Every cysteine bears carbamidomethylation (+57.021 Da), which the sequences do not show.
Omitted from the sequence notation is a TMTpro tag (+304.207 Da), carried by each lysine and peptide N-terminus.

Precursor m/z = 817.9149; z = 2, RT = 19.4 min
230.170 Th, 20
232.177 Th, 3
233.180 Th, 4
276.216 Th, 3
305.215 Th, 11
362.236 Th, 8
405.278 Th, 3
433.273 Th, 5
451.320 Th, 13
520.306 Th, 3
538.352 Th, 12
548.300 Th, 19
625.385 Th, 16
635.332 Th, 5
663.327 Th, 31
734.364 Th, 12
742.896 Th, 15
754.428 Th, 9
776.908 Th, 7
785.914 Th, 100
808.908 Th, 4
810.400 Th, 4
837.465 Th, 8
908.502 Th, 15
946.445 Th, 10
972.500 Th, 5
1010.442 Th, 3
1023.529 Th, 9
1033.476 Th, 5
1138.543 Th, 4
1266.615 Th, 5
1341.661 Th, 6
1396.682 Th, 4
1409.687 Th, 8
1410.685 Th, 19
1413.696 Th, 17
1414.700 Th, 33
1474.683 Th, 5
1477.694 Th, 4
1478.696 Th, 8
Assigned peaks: p-64^2 = 785.914, b4 = 663.327, b3 = 548.300, y3 = 625.385, y6-64 = 908.502, y1 = 451.320, y2 = 538.352, b5 = 734.364, cleaved tag = 305.215, b7-64 = 946.445, y7-64 = 1023.529, y4 = 754.428, b1 = 362.236, y5-64 = 837.465, y6 = 972.500, b2 = 433.273, b8-64 = 1033.476, a4 = 635.332, p-18^2 = 808.908, a3 = 520.306, a2 = 405.278, b7 = 1010.442
Peptide candidates:
* GADDAM[Oxidation]ESSK 99%
PTMs: oxidation on M6 | Precursor mass error: +2.3 ppm | Bond coverage: 9 of 9 | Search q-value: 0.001 | Species: Homo sapiens | Neutral mass: 1633.815 Da | Residues the ladder does not order: none

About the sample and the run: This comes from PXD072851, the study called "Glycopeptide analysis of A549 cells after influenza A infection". Recorded for this sample: organism: Homo sapiens; influenza A virus; strain: A549; material: cells; fraction: F13. Proteins were subjected to digestion with trypsin. Fragmentation by HCD.